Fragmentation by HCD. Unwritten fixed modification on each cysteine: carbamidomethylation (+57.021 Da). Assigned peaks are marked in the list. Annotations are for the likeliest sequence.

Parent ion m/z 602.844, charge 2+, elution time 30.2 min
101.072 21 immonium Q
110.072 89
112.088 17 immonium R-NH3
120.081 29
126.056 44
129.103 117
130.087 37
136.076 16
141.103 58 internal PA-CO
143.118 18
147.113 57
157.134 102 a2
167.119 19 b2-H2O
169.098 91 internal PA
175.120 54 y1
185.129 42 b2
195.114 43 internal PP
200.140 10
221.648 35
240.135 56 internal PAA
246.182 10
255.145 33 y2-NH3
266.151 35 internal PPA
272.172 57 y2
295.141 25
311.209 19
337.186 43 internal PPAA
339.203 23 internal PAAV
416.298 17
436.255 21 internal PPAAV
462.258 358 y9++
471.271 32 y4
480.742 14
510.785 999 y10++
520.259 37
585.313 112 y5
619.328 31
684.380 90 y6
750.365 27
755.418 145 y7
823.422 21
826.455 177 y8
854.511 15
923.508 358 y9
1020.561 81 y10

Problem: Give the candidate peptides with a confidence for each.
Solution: ALPPAAVNAQPR - very high, 99%

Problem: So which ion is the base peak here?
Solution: m/z 510.785 is due to y10++, that is, the last 10 residues (PPAAVNAQPR), charge 2+.

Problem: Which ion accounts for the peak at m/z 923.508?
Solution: The ion y9 accounts for m/z 923.508: the last 9 residues (PAAVNAQPR), charge 1+.